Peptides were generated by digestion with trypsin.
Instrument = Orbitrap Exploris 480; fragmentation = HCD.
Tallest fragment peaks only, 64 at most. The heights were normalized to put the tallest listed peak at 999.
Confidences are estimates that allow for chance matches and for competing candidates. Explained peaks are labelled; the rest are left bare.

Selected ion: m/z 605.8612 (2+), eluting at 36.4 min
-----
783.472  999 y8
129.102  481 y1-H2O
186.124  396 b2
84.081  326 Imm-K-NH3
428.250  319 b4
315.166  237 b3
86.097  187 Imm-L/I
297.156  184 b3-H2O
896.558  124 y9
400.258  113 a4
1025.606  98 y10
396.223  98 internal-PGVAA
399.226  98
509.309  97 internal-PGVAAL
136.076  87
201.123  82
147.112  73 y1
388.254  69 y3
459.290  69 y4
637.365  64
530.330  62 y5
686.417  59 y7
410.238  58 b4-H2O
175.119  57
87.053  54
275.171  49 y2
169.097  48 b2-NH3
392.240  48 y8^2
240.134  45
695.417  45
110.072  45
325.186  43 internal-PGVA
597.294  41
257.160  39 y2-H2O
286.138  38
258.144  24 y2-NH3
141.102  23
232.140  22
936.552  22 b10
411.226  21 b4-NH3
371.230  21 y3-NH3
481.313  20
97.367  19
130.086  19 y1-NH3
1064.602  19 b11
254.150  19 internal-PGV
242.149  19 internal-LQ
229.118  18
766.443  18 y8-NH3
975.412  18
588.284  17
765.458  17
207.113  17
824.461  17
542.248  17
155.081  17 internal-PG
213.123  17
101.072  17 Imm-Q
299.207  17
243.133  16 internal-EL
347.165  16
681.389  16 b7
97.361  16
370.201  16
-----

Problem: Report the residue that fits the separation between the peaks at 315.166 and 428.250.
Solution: The spacing of 113.084 matches leucine or isoleucine (L/I), whose residue mass is 113.084.

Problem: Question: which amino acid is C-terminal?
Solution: Lysine, K.

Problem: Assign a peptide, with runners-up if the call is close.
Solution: GKELPGVAALQK (99%)

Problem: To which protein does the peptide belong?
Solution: Phosphoglycerate kinase (pgk, A1B3B8), residues 386 to 397.

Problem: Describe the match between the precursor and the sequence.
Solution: By calculation the m/z is 605.8613, which means an error of -0.2 ppm.